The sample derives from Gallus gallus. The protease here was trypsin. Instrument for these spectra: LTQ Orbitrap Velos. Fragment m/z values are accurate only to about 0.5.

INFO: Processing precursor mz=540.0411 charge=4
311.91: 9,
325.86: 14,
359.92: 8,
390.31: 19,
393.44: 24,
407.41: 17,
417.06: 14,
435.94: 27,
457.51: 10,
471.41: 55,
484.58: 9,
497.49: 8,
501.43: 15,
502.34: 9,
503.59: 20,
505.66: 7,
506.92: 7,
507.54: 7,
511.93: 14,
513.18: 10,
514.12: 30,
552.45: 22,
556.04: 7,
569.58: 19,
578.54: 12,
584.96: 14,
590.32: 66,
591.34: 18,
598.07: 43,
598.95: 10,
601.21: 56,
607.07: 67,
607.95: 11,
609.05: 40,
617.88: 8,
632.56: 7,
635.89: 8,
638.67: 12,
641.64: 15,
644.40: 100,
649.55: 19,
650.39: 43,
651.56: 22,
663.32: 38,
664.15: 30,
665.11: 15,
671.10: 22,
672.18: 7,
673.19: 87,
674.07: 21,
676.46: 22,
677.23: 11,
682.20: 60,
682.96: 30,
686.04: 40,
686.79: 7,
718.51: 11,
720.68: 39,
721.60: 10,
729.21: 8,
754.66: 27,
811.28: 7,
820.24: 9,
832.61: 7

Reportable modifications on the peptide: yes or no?
Nope.

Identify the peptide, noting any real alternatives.
LNERHYGALTGLNKAETAAK [very high]

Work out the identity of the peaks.
390.31 is y4, 590.32 is y6, 718.51 is y7, 359.92 is y7++, 832.61 is y8, 552.45 is y11++, 609.05 is y12++, 644.40 is y13++, 673.19 is y14++, 754.66 is y15++, 601.21 is y17+++, 682.20 is y19+++, 650.39 is b5, 325.86 is b5++, 407.41 is b6++, 435.94 is b7++, 471.41 is b8++, 578.54 is b10++, 607.07 is b11++, 663.32 is b12++, 720.68 is b13++, 820.24 is b15++, 591.34 is y6 M+1, 651.56 is b5 M+1

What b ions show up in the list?
b5, b6, b7, b8, b10, b11, b12, b13 and b15.